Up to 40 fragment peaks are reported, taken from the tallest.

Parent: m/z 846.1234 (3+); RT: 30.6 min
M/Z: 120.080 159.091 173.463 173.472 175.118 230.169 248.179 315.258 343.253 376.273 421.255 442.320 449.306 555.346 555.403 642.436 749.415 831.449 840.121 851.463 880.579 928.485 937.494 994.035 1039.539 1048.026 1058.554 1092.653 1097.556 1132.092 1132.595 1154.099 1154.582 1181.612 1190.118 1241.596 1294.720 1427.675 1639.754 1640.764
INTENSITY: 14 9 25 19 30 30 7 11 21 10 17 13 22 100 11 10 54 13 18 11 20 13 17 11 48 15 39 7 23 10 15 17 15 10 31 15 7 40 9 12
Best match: [+229.1629]-LVLSVRPDWSDSTSTIEFVR (0.99)
Modifications: a TMT 6/10/11-plex tag on the N-terminus
Precursor error: -2.1 ppm
Share of listed intensity explained: 81%
Backbone bonds with an ion: 14 of 19
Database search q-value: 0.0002
Protein: ethanolamine kinase (CTHT_0009900, G0S0G1)
Residues: 48-67
Species: Chaetomium thermophilum
Precursor neutral mass: 2535.348 Da
Fragment matches:
imm(F)	120.080
imm(W)	159.091
y1	175.118
tag ion	230.169
a1	315.258
b1	343.253
y3	421.255
b2	442.320
b6 2+	449.306
b8 2+	555.346
b3	555.403
b4	642.436
b11 2+	749.415
parent-H2O 3+	840.121
y7	851.463
b6-NH3	880.579
b15-H2O 2+	928.485
b15 2+	937.494
b16 2+	994.035
y9	1039.539
y18 2+	1048.026
b17 2+	1058.554
b8-NH3	1092.653
y19 2+	1097.556
b18 2+	1132.092
b18 2+ isotope	1132.595
y11	1241.596
y12	1427.675
y14	1639.754
y14 isotope	1640.764

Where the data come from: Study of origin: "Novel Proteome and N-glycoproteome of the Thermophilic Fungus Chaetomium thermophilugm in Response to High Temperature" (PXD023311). The biological material was derived from Thermochaetoides thermophila. Conditions of this sample: strain: CGMCC 3.17990; material: mycelium; medium: CCM medium; time: 3 days growth; temperature: 30, 50 and 55 °C mixed in one TMT set; fraction: 14. The proteins underwent trypsin digestion. Fragment spectra were generated by HCD and measured on Q Exactive Plus.